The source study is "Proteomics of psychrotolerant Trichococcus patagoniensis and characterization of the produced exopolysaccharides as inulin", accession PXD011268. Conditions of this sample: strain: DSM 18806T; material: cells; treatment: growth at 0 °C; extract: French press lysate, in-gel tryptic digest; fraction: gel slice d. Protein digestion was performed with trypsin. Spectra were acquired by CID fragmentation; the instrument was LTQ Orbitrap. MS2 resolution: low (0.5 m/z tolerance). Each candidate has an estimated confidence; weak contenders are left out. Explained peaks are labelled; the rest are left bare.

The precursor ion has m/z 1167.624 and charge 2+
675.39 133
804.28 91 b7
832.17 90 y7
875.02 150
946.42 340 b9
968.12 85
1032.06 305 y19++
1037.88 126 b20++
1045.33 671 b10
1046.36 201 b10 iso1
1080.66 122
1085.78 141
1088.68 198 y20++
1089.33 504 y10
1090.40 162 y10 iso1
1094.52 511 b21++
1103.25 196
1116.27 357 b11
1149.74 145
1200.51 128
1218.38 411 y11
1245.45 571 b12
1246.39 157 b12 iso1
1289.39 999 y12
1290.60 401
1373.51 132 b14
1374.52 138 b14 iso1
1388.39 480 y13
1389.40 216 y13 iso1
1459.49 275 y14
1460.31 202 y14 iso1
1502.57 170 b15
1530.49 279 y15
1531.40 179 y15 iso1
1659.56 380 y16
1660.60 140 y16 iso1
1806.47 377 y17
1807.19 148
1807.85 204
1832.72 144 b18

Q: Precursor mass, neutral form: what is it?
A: 2333.233 Da = 2 × (m/z − 1.00728).

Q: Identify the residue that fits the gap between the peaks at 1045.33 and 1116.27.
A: The distance between the peaks is 70.94, which fits the residue mass of alanine (A), 71.04.

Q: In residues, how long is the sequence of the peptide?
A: 22 residues.

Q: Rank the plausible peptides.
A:
1. SAIKKFEAAVAEGAENSEELLK, confident

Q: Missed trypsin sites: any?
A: 2 left uncut: after K4 and K5.

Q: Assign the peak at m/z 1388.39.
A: The peak at m/z 1388.39 is the ion y13, which here means the last 13 residues (VAEGAENSEELLK), charge 1+.